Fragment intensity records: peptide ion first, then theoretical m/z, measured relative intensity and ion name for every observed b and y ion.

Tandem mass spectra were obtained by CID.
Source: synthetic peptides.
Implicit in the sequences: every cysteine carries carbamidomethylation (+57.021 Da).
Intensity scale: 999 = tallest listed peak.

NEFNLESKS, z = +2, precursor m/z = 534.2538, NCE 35
225.613	170	y4(2+)
234.145	70	y2
244.093	280	b2
282.155	10	y5(2+)
321.177	150	y3
391.161	180	b3
412.711	20	y7(2+)
450.219	160	y4
477.232	150	y8(2+)
481.733	999	b8(2+)
505.204	100	b4
563.304	100	y5
618.288	180	b5
677.346	270	y6
747.331	250	b6
824.415	799	y7
834.363	150	b7
953.457	10	y8
962.458	70	b8

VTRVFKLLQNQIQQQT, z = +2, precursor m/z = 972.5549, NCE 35
357.224	60	b3
376.183	30	y3
456.293	60	b4
504.241	40	y4
600.367	20	b10(2+)
603.361	300	b5
617.325	20	y5
664.396	20	b11(2+)
671.378	10	y11(2+)
720.938	40	b12(2+)
731.456	430	b6
745.384	20	y6
784.967	120	b13(2+)
794.446	10	y13(2+)
844.540	350	b7
848.996	210	b14(2+)
859.427	110	y7
872.497	70	y14(2+)
913.026	999	b15(2+)
923.021	70	y15(2+)
957.624	539	b8
987.485	40	y8
1085.683	390	b9
1100.569	150	y9
1199.726	180	b10
1213.654	110	y10
1327.784	230	b11
1341.749	220	y11
1440.869	440	b12
1488.817	60	y12
1568.927	360	b13
1587.885	30	y13
1696.986	50	b14

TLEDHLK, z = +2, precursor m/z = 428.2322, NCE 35
147.113	10	y1
215.139	200	b2
260.197	30	y2
321.166	10	y5(2+)
344.182	10	b3
377.708	60	y6(2+)
397.256	40	y3
459.209	10	b4
512.283	90	y4
596.267	30	b5
641.325	999	y5
709.352	50	b6
754.409	40	y6

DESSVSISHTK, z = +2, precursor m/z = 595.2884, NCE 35
245.077	240	b2
248.160	60	y2
332.109	100	b3
385.219	90	y3
386.222	30	y7(2+)
419.141	60	b4
429.738	40	y8(2+)
472.251	410	y4
473.254	609	y9(2+)
518.209	110	b5
522.236	40	b10(2+)
537.775	490	y10(2+)
585.336	280	y5
605.241	20	b6
672.367	999	y6
718.325	40	b7
771.436	679	y7
805.357	20	b8
858.468	250	y8
942.416	80	b9
945.500	320	y9
1043.464	70	b10

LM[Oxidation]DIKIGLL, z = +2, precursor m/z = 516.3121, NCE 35
245.186	50	y2
261.127	220	b2
302.207	20	y3
376.154	150	b3
394.223	30	b7(2+)
415.292	100	y4
450.765	100	b8(2+)
459.770	280	y8(2+)
489.238	270	b4
543.386	230	y5
617.333	40	b5
656.471	170	y6
730.417	80	b6
771.497	999	y7
787.438	90	b7
900.522	230	b8
918.533	60	y8

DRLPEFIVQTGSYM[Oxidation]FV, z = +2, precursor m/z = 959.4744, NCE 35
272.135	20	b2
385.219	100	b3
412.190	110	y3
575.253	70	y4
611.315	190	b5
662.285	30	y5
719.307	160	y6
753.883	20	b13(2+)
758.383	210	b6
820.355	509	y7
827.401	430	b14(2+)
871.467	999	b7
900.935	599	b15(2+)
901.961	220	y15(2+)
948.413	260	y8
970.536	999	b8
1047.482	589	y9
1098.594	679	b9
1160.566	100	y10
1199.642	490	b10
1256.663	120	b11
1307.634	110	y11
1343.695	140	b12
1506.759	170	b13
1533.729	120	y13
1646.813	40	y14
1653.794	40	b14

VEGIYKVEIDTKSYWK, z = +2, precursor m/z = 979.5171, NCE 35
286.140	40	b3
333.192	90	y2
399.224	80	b4
496.255	100	y3
516.292	10	b9(2+)
562.287	100	b5
573.806	30	b10(2+)
583.287	300	y4
585.295	50	y9(2+)
624.330	10	b11(2+)
634.830	30	y10(2+)
688.377	30	b12(2+)
690.382	180	b6
698.877	60	y11(2+)
711.382	100	y5
731.893	10	b13(2+)
780.409	350	y12(2+)
789.451	539	b7
812.430	649	y6
813.425	220	b14(2+)
836.951	50	y13(2+)
865.462	999	y14(2+)
906.464	360	b15(2+)
918.493	460	b8
927.457	380	y7
929.983	150	y15(2+)
1031.577	310	b9
1040.541	360	y8
1146.604	609	b10
1169.584	919	y9
1247.652	110	b11
1268.652	989	y10
1375.747	280	b12
1396.747	350	y11
1462.779	60	b13
1559.810	310	y12
1625.842	150	b14
1729.916	40	y14
1811.921	50	b15

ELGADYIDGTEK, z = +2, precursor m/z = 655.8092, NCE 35
243.134	50	b2
276.155	50	y2
300.155	20	b3
371.193	30	b4
377.203	40	y3
434.225	310	y4
470.717	10	y8(2+)
486.219	30	b5
506.235	20	y9(2+)
534.746	180	y10(2+)
549.251	999	y5
591.288	50	y11(2+)
662.336	609	y6
762.367	70	b7
825.399	739	y7
877.394	50	b8
934.415	10	b9
940.426	889	y8
1011.463	80	y9
1035.463	10	b10
1068.484	529	y10
1164.505	10	b11

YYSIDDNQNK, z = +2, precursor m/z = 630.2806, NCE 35
261.156	20	y2
327.134	300	b2
389.214	10	y3
414.166	100	b3
467.217	20	y8(2+)
503.257	80	y4
527.250	20	b4
548.749	50	y9(2+)
618.284	110	y5
642.277	30	b5
733.311	370	y6
757.304	40	b6
846.395	130	y7
933.427	999	y8
999.405	20	b8
1096.491	30	y9
1113.448	10	b9

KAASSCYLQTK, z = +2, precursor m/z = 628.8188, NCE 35
200.139	77	b2
248.160	230	y2
271.176	77	b3
358.208	192	b4
376.219	154	y3
384.671	269	b7(2+)
406.702	115	y6(2+)
445.241	115	b5
450.218	77	y7(2+)
489.303	115	y4
493.734	38	y8(2+)
505.242	77	b9(2+)
529.253	192	y9(2+)
555.766	269	b10(2+)
564.771	346	y10(2+)
605.271	307	b6
652.366	154	y5
768.334	154	b7
812.397	269	y6
881.419	384	b8
899.429	384	y7
986.461	346	y8
1009.477	500	b9
1057.498	692	y9
1110.525	423	b10
1128.535	999	y10